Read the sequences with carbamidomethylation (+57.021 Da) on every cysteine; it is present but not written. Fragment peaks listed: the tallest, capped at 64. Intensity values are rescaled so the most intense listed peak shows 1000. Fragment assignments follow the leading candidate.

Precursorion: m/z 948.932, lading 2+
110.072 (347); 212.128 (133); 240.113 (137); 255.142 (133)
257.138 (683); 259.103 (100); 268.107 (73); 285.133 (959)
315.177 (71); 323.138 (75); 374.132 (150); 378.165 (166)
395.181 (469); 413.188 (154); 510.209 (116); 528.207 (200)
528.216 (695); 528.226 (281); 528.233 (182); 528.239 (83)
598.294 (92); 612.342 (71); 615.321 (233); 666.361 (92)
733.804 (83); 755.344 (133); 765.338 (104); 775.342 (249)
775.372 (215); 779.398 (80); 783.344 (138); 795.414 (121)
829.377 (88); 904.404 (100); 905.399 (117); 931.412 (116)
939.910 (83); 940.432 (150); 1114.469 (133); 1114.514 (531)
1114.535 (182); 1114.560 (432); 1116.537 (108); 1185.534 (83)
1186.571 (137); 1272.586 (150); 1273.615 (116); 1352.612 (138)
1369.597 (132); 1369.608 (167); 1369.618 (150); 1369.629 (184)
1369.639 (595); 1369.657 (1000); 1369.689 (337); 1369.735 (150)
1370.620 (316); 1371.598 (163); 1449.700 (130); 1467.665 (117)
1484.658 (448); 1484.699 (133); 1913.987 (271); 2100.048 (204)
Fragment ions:
110.07	immonium H
257.14	a2
285.13	b2
395.18	b3-H2O
413.19	b3
510.21	b4-H2O
528.22	b4
598.29	y6-NH3
615.32	y6
755.34	a7
765.34	b7-H2O
775.34	y7
783.34	b7
904.40	y8
940.43	precursor-NH3++
1114.54	y10
1272.59	y12
1352.61	y13-NH3
1369.66	y13
1467.67	y14-NH3
1484.70	y14
Potential peptides:
1. HFQDPSAPIECPAGSQR, 0.99
Matched intensity: 45%; Cleavages seen: 8 of 16; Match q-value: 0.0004; From protein: Collagen alpha-1(IV) chain (TASK_LOCUS3421, A0A158R7A0); Residues: 3278-3294; Precursor neutral mass: 1895.849 Da; Residues the ladder does not order: H1-F2, S6-A7, P8-I9, P12-R17

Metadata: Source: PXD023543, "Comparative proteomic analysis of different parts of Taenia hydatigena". Species sampled: Taenia hydatigena. Cyst parts ground in liquid nitrogen with protease inhibitors, centrifuged, filtered; SDS-PAGE, gel bands in-gel digested; nanoLC-MS/MS on LTQ Orbitrap Velos, DDA top 8, HCD; Mascot search against Taenia solium database, iBAQ label-free quantification. Digestion enzyme: trypsin.